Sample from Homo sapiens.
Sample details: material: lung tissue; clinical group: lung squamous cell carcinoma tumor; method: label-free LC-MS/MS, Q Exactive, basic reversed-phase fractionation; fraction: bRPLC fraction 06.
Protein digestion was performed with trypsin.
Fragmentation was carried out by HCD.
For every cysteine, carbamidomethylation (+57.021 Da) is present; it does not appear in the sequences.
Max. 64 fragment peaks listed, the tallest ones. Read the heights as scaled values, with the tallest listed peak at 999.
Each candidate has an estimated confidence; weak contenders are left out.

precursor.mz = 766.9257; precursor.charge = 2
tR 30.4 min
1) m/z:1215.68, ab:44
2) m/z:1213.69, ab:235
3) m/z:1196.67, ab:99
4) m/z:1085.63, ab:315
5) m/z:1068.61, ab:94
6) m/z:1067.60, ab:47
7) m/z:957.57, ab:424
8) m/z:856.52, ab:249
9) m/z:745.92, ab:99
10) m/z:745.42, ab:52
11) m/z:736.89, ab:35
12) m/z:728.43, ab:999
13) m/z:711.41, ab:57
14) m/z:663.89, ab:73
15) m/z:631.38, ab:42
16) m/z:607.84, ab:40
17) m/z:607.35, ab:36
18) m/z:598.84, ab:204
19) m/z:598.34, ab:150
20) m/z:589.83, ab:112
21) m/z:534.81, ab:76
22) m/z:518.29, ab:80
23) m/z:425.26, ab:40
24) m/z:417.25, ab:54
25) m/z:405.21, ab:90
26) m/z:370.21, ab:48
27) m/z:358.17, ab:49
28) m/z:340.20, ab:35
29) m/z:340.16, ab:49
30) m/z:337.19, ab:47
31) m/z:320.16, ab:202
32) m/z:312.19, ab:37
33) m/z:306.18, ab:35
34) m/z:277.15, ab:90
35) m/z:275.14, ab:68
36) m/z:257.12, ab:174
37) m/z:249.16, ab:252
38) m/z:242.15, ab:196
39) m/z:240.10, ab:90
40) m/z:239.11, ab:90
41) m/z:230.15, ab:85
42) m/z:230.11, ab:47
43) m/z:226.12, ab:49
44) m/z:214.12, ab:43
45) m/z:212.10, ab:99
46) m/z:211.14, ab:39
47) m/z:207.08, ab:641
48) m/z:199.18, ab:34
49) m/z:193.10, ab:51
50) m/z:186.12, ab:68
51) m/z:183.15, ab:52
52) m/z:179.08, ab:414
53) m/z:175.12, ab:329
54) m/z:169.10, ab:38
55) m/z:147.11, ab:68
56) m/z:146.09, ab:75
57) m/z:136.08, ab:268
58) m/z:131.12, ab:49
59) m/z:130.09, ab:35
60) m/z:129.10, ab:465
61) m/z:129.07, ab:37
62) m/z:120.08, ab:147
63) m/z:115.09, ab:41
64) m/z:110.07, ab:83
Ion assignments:
m/z 175.12: y1
m/z 417.25: y3
m/z 518.29: y4
m/z 631.38: y5
m/z 728.43: y6
m/z 856.52: y7
m/z 957.57: y8
m/z 1085.63: y9
m/z 1213.69: y10
m/z 607.35: y10^2
m/z 663.89: y11^2
m/z 207.08: b1
m/z 320.16: b2
m/z 711.41: y6-NH3
m/z 1068.61: y9-NH3
m/z 534.81: y9-NH3^2
m/z 1196.67: y10-NH3
m/z 598.34: y10-H2O^2
m/z 598.84: y10-NH3^2
m/z 179.08: a1
m/z 183.15: int. PL-CO
m/z 211.14: int. PL
m/z 212.10: int. QT-H2O
m/z 230.11: int. QT
m/z 230.15: int. TK
m/z 242.15: int. IQ
m/z 257.12: int. QQ
m/z 312.19: int. PLT
m/z 340.16: int. QQT-H2O
m/z 358.17: int. QQT
m/z 370.21: int. IQQ
m/z 136.08: Imm-Y
Best candidate: [+43.0058]-YIQQTKPLTLER - 99%
Modifications: carbamylation on the N-terminus
Chemical formula: C68H113N19O21
Precursor mass error: +0.7 ppm
Cleavages seen: 10 of 11
Protein: Cleavage and polyadenylation specificity factor subunit 5 (NUDT21, O43809)
Protein's organism: Homo sapiens
Observed mass: 1531.837 Da